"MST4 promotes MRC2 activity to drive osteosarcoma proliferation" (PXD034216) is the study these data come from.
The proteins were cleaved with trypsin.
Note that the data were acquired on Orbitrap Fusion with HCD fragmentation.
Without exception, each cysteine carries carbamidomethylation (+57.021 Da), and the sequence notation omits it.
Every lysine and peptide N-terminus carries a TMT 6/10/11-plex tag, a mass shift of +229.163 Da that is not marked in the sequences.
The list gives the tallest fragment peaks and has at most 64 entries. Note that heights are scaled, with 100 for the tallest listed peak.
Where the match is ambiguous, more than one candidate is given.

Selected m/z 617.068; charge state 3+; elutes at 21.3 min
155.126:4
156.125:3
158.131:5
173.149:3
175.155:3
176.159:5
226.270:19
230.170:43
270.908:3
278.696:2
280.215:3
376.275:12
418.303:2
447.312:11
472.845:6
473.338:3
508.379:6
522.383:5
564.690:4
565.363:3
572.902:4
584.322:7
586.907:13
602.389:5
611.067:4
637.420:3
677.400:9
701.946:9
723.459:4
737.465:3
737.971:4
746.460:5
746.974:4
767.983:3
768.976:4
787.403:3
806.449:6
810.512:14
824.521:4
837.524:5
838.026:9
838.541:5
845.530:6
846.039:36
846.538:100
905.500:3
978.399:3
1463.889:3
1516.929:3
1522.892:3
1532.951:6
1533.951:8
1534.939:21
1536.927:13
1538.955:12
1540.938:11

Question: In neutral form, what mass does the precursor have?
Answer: 1848.182 Da. Working: subtract the proton mass 1.00728 from the m/z, then multiply by 3.

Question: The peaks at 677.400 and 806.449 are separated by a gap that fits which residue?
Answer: Observed difference: 129.049. Matching residue: glutamate (E). Residue mass: 129.043.

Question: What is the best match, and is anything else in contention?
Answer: KKVETEAK, high

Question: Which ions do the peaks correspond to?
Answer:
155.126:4 none
156.125:3 none
158.131:5 none
173.149:3 none
175.155:3 none
176.159:5 none
226.270:19 none
230.170:43 intact tag
270.908:3 none
278.696:2 none
280.215:3 none
376.275:12 y1
418.303:2 none
447.312:11 y2
472.845:6 b2^2+
473.338:3 none
508.379:6 none
522.383:5 b3^2+
564.690:4 none
565.363:3 none
572.902:4 none
584.322:7 none
586.907:13 b4^2+
602.389:5 none
611.067:4 prec-18^3+
637.420:3 b5^2+
677.400:9 y4
701.946:9 b6^2+
723.459:4 none
737.465:3 b7^2+
737.971:4 b7^2+ isotope
746.460:5 none
746.974:4 none
767.983:3 none
768.976:4 none
787.403:3 none
806.449:6 y5
810.512:14 none
824.521:4 none
837.524:5 none
838.026:9 none
838.541:5 none
845.530:6 none
846.039:36 none
846.538:100 none
905.500:3 y6
978.399:3 none
1463.889:3 none
1516.929:3 none
1522.892:3 none
1532.951:6 none
1533.951:8 none
1534.939:21 none
1536.927:13 none
1538.955:12 none
1540.938:11 none

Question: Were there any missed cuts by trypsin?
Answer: After K1 and K2; 2 in total.

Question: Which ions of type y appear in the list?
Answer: y1, y2, y4, y5 and y6.

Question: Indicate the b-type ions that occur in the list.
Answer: b2, b3, b4, b5, b6 and b7.

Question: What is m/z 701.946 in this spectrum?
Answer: m/z 701.946 is b6^2+: the first 6 residues (KKVETE), charge 2+.